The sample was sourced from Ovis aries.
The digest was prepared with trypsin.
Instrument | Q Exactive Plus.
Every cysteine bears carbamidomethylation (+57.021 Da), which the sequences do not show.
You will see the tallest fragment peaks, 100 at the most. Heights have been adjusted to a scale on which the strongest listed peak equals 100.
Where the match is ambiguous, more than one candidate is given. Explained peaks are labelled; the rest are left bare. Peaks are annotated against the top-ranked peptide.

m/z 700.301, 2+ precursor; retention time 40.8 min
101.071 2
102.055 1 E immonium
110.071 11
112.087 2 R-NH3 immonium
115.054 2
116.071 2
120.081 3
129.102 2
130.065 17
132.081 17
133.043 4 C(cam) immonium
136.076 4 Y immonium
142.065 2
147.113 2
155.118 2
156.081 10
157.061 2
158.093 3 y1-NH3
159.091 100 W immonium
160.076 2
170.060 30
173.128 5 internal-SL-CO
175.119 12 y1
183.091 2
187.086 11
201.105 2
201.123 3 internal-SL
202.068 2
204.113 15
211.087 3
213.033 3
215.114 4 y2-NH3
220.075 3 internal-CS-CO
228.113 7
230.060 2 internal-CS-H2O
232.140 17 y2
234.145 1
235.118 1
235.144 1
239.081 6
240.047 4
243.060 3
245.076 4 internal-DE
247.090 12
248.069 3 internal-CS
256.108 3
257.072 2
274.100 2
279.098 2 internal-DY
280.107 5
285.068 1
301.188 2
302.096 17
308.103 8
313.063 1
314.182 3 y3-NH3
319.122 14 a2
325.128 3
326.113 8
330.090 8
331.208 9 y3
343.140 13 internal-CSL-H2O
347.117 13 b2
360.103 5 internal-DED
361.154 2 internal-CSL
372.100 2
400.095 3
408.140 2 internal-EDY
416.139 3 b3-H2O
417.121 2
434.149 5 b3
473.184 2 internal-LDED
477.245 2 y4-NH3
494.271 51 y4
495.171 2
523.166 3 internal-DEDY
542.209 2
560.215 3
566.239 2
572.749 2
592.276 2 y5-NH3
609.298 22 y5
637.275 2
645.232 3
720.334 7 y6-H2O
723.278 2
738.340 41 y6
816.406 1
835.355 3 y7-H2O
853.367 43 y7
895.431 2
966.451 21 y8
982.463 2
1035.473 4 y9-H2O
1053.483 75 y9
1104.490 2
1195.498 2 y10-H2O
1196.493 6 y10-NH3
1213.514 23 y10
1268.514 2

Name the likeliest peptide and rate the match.
WCSLDEDYVGR, 99%

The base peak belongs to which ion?
Peak m/z 159.091 -> W immonium: the immonium ion of tryptophan.